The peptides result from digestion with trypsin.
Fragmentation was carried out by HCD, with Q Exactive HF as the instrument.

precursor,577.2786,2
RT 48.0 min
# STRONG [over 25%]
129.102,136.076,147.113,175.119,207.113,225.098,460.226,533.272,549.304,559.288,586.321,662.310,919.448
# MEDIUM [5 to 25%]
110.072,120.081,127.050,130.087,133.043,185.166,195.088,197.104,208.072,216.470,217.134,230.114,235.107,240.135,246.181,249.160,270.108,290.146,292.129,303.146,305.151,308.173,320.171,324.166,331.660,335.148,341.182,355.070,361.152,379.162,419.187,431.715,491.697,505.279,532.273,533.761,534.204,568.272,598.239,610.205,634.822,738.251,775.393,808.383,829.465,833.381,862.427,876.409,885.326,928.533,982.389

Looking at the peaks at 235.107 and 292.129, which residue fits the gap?
The residue mass of glycine (G) is 57.021, which matches the gap of 57.022.

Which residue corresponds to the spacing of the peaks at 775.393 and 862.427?
The observed gap, 87.034, agrees with the residue mass of serine (S), 87.032.

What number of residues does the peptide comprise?
It contains 10 residues.

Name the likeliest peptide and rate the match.
1) SFGSLKDEDR: 0.99

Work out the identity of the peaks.
207.113 is a2; 919.448 is y8; 175.119 is y1; 662.310 is y5; 460.226 is y8 2+; 235.107 is b2; 120.081 is imm(F); 533.761 is y9 2+; 290.146 is y2; 292.129 is b3; 419.187 is y3; 775.393 is y6; 862.427 is y7; 568.272 is p-H2O 2+; 361.152 is b4-H2O; 379.162 is b4; 331.660 is y5 2+; 431.715 is y7 2+